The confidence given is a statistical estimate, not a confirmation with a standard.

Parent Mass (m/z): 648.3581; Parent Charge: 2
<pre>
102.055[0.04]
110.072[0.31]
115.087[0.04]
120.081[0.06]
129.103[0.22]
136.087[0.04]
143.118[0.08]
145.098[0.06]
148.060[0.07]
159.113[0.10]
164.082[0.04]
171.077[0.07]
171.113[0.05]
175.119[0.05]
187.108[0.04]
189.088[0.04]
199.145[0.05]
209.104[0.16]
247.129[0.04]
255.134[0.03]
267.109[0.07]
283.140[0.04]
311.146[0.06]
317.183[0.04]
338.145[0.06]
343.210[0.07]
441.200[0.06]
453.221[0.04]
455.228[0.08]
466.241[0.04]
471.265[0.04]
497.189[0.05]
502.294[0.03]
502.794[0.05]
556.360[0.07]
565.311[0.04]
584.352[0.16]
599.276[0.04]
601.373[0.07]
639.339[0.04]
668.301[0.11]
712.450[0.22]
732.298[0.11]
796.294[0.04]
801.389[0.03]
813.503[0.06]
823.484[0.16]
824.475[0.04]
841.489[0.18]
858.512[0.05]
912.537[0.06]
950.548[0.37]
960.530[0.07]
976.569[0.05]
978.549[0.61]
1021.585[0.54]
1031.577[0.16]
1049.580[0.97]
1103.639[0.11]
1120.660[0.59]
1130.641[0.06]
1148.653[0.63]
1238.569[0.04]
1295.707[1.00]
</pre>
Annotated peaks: 102.055 (imm E) | 110.072 (imm H) | 143.118 (internal-AV-CO) | 148.060 (y1) | 159.113 (a2) | 171.113 (internal-AV) | 187.108 (b2) | 209.104 (internal-HA) | 247.129 (y2) | 267.109 (internal-EH) | 338.145 (internal-EHA) | 343.210 (b3) | 455.228 (y4) | 466.241 (internal-KEHA) | 471.265 (b4) | 556.360 (a5) | 584.352 (b5) | 712.450 (b6) | 823.484 (b7-H2O) | 841.489 (b7) | 950.548 (a8) | 960.530 (b8-H2O) | 978.549 (b8) | 1021.585 (a9) | 1031.577 (b9-H2O) | 1049.580 (b9) | 1120.660 (a10) | 1130.641 (b10-H2O) | 1148.653 (b10) | 1295.707 (precursor)
Hits:
1. SVRQLKEHAVE (prob. 0.99)
Modifications: none; Chemical formula: C55H94N18O18; Monoisotopic mass: 1294.6993 Da; Error: +1.8 ppm; Explained intensity: 78%; Bond coverage: 9 of 10; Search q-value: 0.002; Protein's organism: Homo sapiens; Order taken from the database: S1-V2

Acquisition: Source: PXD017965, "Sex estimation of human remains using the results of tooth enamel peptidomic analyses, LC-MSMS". organism=Homo sapiens. The sample: material: tooth enamel (archaeological remains). Sample preparation did not include digestion with a protease. The mass spectrometer used for acquisition was Q Exactive.